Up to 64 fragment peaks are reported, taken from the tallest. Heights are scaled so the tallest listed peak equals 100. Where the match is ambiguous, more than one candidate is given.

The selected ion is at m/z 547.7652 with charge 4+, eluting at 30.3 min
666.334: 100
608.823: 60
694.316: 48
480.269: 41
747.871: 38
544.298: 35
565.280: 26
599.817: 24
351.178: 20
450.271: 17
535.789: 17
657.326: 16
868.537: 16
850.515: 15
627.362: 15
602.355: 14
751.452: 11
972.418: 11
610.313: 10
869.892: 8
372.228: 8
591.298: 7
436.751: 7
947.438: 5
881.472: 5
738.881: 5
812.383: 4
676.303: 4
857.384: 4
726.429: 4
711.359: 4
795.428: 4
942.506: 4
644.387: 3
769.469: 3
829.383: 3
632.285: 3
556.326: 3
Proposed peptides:
#1 HNVVDEYDEQSEVAERLR - 99%
Mods: none; Theoretical neutral mass: 2187.0192 Da; Measured neutral mass: 2187.032 Da; Residues whose order the peaks leave open: H1-V3, A14-R18
Identified fragments:
644.387 → y(5)
372.228 → y(6) 2+
436.751 → y(7) 2+
480.269 → y(8) 2+
544.298 → y(9) 2+
608.823 → y(10) 2+
666.334 → y(11) 2+
747.871 → y(12) 2+
812.383 → y(13) 2+
869.892 → y(14) 2+
351.178 → b(3)
565.280 → b(5)
694.316 → b(6)
857.384 → b(7)
972.418 → b(8)
556.326 → y(4)-NH3
627.362 → y(5)-NH3
726.429 → y(6)-NH3
942.506 → y(8)-NH3
535.789 → y(9)-NH3 2+
599.817 → y(10)-H2O 2+
657.326 → y(11)-H2O 2+
676.303 → b(6)-H2O
829.383 → a(7)

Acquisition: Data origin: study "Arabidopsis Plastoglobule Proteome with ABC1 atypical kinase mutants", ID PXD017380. Sample from Arabidopsis thaliana. Recorded for this sample: strain: Col-0; time: 2.5 weeks growth; medium: soil, 16 hour photoperiod. Enzymatic digestion was performed using trypsin. MS used: Q Exactive.